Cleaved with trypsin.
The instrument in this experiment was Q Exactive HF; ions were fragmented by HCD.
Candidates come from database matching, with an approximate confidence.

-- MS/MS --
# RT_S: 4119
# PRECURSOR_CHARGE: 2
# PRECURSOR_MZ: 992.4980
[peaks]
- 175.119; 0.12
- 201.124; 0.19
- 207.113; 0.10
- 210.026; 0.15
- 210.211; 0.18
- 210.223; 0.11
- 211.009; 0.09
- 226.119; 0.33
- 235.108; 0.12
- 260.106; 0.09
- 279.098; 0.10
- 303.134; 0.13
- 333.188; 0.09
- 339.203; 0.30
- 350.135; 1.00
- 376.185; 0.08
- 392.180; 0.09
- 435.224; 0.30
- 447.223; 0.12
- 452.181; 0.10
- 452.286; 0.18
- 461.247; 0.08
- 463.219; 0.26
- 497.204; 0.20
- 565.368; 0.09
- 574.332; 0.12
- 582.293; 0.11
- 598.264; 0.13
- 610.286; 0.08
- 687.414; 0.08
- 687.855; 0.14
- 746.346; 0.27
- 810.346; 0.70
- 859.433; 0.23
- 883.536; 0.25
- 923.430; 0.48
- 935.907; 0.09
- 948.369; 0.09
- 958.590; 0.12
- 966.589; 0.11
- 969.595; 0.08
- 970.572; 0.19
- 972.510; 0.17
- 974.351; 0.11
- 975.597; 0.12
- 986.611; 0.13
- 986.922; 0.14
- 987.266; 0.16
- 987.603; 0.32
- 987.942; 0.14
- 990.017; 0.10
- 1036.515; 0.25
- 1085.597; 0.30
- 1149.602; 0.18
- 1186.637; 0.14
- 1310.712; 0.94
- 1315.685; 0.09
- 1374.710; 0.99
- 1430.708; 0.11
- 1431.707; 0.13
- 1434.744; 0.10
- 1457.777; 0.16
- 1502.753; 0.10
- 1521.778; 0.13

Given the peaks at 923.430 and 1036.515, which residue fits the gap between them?
Gap of 113.085 observed, consistent with residue mass 113.084 for leucine or isoleucine (L/I).

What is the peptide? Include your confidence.
#1 AYDIFPQLILPDEFM(ox)R (very strong)

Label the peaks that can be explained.
y1 175.119, a2 207.113, b2 235.108, int(PQL) 339.203, b3 350.135, int(DIF) 376.185, int(YDI) 392.180, a4 435.224, int(PQLI) 452.286, b4 463.219, int(PQLIL) 565.368, a5 582.293, y4 598.264, b5 610.286, y11^2 687.855, y6-CH4SO 746.346, y6 810.346, y7-CH4SO 859.433, y7 923.430, y8-CH4SO 972.510, y8 1036.515, y9-CH4SO 1085.597, y9 1149.602, y11-CH4SO 1310.712, y11 1374.710, y12-CH4SO 1457.777, y12 1521.778

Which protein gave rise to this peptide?
Ribonucleoside-diphosphate reductase subunit alpha (nrdA, P74240), residues 349 to 364.